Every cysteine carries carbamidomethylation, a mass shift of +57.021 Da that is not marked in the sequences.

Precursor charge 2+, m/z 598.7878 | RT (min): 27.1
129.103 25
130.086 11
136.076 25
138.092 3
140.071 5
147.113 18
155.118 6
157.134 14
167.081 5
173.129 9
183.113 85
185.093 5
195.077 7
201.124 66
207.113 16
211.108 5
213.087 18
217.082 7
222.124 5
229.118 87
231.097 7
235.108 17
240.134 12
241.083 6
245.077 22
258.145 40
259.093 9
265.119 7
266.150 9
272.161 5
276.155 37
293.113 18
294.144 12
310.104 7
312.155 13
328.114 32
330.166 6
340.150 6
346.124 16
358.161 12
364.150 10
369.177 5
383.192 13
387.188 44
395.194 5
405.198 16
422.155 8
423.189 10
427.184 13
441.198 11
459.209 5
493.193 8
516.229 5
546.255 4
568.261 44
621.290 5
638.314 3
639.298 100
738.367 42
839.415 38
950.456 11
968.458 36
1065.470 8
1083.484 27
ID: LDETVAYEQ(+0.98)K (confidence 0.99)
Mods: deamidation on Q9 | Elemental formula: C52H81N11O21 | Mass error: +0.2 ppm | Explained intensity: 78% | Bonds covered: 9 of 9 | Protein: Rho GTPase-activating protein 25 (ARHGAP25, P42331) | Location: 161-170 | Organism: Homo sapiens
Peak labels: 129.103: y1-H2O, 130.086: y1-NH3, 136.076: imm Y, 147.113: y1, 201.124: a2, 207.113: internal AY-CO, 211.108: b2-H2O, 213.087: internal ET-H2O, 217.082: internal DE-CO, 229.118: b2, 231.097: internal ET, 235.108: internal AY, 241.083: internal EQ(+0.98)-H2O, 245.077: internal DE, 258.145: y2-H2O, 259.093: internal EQ(+0.98), 265.119: internal YE-CO, 272.161: internal TVA, 276.155: y2, 293.113: internal YE, 328.114: internal DET-H2O, 330.166: a3, 340.150: b3-H2O, 346.124: internal DET, 358.161: b3, 364.150: internal AYE, 387.188: y3-H2O, 405.198: y3, 422.155: internal YEQ(+0.98), 441.198: b4-H2O, 459.209: b4, 493.193: internal AYEQ(+0.98), 568.261: y4, 621.290: y5-H2O, 639.298: y5, 738.367: y6, 839.415: y7, 968.458: y8, 1065.470: y9-H2O, 1083.484: y9

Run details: Species sampled: Homo sapiens. The proteins were cleaved with trypsin. The fragmentation method was HCD.